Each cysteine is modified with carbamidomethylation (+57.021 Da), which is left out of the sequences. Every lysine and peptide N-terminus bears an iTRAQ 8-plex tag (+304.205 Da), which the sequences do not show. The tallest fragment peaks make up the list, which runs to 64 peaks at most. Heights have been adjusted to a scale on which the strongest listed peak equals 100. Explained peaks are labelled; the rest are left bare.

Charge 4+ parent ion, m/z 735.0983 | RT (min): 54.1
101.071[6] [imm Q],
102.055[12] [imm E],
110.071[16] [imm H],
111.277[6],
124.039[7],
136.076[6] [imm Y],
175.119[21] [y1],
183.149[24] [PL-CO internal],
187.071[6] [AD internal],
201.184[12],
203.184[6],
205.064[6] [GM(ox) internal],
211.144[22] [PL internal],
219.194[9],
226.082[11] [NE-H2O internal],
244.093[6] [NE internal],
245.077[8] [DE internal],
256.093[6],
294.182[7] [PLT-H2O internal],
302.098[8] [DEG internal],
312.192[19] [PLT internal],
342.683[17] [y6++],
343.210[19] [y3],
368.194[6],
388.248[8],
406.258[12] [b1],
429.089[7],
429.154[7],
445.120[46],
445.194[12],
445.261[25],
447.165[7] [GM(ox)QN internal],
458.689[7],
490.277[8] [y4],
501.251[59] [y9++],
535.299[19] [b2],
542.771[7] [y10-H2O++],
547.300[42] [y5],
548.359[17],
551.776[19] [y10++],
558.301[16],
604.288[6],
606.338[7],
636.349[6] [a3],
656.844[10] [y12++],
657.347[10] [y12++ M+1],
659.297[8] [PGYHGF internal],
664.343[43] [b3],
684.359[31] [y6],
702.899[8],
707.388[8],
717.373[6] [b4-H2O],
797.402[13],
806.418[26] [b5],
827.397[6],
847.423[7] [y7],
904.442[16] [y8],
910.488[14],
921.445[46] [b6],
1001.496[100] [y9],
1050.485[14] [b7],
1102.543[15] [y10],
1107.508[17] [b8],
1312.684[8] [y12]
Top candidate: TEEAADEGM(ox)QNEPLTPGYHGFPAR, probability 99%
Modifications: oxidation on M9 | Share of listed intensity explained: 74% | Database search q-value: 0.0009 | Protein match: RNA binding protein fox-1 homolog (Rbfox2, A6HSF3)

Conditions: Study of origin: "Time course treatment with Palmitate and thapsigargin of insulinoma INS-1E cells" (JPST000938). The sample comes from Rattus rattus. Sample details: material: INS-1E insulinoma cells; strain: INS-1E. The digestion used trypsin. Fragmentation by HCD; spectra measured on LTQ Orbitrap Velos.